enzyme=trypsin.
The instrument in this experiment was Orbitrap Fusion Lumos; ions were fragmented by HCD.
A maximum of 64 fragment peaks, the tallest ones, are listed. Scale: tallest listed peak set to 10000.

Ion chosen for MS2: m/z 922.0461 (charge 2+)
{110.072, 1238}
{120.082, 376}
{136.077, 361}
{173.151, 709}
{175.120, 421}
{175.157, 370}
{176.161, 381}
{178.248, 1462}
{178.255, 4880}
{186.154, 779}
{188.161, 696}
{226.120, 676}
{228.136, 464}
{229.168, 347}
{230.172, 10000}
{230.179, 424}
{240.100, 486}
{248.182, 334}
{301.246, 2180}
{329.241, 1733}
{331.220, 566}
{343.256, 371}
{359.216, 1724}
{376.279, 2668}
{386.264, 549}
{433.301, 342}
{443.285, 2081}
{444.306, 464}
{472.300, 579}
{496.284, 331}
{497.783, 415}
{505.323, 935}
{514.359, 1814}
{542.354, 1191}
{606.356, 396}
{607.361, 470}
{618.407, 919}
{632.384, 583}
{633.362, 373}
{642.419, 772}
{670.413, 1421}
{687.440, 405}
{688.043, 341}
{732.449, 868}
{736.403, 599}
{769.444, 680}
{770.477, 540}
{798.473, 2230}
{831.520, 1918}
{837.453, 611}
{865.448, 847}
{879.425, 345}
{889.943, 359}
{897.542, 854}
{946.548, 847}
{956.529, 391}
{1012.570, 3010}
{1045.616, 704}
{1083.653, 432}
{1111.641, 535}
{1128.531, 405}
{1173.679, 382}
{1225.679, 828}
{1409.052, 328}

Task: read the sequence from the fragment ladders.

In neutral form, the 2+ precursor at m/z 922.0461 has a mass of 1842.078 Da.

y-ion series, C-terminus onward, starting at 19.018 (water plus a proton):
y1 376.279: +357.261 = K(+229.16)
y2 505.323: +129.044 = E
y3 618.407: +113.084 = L/I
y4 732.449: +114.042 = N
y5 831.520: +99.071 = V
y6 946.548: +115.028 = D
y7 1045.616: +99.068 = V
y8 1173.679: +128.063 = Q
End of the y ladder to MH+: 669.41 = residues not identified by this step

Starting from a proton (1.007), the b series reads from the N-terminus:
b1 329.241: +328.234 = V with the terminal +229.16
b2 386.264: +57.023 = G
b3 443.285: +57.021 = G
b4 542.354: +99.069 = V
b5 670.413: +128.059 = Q
b6 798.473: +128.060 = Q
b7 897.542: +99.069 = V
b8 1012.570: +115.028 = D
b9 1111.641: +99.071 = V
b10 1225.679: +114.038 = N
Taking water and the last b ion from MH+ leaves 599.40 = residues not identified by this step

Answer: the peptide is [TMT6plex]-VGGVQQVDVNLEK[TMT6plex], with calculated mass 1842.062 Da. The ladders do not distinguish L from I.

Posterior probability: 99%
Peak identities:
cleaved tag: 230.172
a(1): 301.246
b(1): 329.241
y(1): 376.279
b(2): 386.264
b(3): 443.285
y(2): 505.323
a(4): 514.359
b(4): 542.354
y(3): 618.407
a(5): 642.419
b(5): 670.413
y(4): 732.449
a(6): 770.477
b(6): 798.473
y(5): 831.520
b(7): 897.542
y(6): 946.548
b(8): 1012.570
y(7): 1045.616
b(9): 1111.641
y(8): 1173.679
b(10): 1225.679